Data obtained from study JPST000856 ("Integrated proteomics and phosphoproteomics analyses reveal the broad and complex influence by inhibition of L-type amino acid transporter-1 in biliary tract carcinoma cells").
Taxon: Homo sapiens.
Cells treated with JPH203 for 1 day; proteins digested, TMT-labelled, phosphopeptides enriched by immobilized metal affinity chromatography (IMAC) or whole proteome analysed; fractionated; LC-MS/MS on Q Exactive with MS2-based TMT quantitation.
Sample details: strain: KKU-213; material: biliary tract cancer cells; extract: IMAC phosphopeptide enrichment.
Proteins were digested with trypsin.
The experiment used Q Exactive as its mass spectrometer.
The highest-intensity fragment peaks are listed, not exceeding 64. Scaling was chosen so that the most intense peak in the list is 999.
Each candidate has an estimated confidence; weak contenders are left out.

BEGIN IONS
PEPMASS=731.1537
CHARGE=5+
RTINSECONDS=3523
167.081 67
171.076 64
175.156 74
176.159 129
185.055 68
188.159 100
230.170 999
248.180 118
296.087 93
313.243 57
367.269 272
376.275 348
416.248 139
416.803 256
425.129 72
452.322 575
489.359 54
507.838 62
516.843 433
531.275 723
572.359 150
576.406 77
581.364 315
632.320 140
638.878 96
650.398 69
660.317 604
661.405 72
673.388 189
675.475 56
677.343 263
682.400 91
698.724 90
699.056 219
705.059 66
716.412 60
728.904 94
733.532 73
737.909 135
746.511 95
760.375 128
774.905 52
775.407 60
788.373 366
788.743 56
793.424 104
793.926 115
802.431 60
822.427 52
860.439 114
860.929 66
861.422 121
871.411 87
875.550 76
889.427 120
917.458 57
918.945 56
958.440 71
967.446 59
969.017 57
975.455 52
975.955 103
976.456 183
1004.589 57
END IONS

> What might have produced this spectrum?
(tmt)-WDEQTSNTK(tmt)GDDDEES(ph)DEEAVK(tmt)K(tmt) [99%]

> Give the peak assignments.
[(230.170, "cleaved tag"), (531.275, "b2"), (660.317, "b3"), (452.322, "y4^2"), (516.843, "y5^2"), (788.373, "b4"), (376.275, "y1"), (581.364, "y6^2"), (367.269, "y2^2"), (416.803, "y3^2"), (673.388, "y8-98^2"), (976.456, "b6"), (572.359, "y6-18^2"), (632.320, "a3"), (416.248, "b1"), (737.909, "y9-98^2"), (760.375, "a4"), (861.422, "a5"), (889.427, "b5"), (975.955, "b13^2"), (638.878, "y7^2"), (871.411, "b5-18"), (733.532, "y2"), (958.440, "b6-18"), (860.929, "b11^2"), (507.838, "y5-18^2"), (802.431, "y10-98^2"), (775.407, "b9^2 isotope"), (967.446, "b13-17^2"), (917.458, "y12-98^2"), (774.905, "b9^2")]

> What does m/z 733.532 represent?
The annotation at m/z 733.532 is y2, which stands for the last 2 residues (KK), charge 1+.